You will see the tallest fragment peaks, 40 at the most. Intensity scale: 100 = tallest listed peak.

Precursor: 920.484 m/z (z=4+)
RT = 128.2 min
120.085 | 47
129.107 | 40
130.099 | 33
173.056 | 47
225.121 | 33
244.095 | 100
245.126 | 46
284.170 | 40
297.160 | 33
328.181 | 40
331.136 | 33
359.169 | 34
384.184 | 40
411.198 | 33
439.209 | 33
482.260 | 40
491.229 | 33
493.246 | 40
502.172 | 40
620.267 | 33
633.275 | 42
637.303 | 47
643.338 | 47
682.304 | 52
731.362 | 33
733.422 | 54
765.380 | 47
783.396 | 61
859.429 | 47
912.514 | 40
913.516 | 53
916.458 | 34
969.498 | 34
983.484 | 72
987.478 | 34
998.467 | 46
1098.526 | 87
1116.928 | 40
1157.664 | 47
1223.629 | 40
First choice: DGASPTGQVNAITVLTLLDKLVNM(+15.99)LDTVQENQHK (confidence 60%)
Observed mass: 3677.907 Da
Ions assigned: y2 +HK = 284.17; y8 = 983.48; y9 +D = 1098.53; y30 3+ = 1116.93; b2 +DG = 173.06; b3 +A = 244.10; b11 = 998.47; y5-H2O = 637.30

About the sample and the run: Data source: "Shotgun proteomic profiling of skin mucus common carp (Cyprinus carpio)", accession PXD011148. The sample was taken from Cyprinus carpio. Sample details: material: skin mucus; treatment: non-exposed control; group: non-exposed control. Protease used: trypsin. The instrument in this experiment was TripleTOF 5600.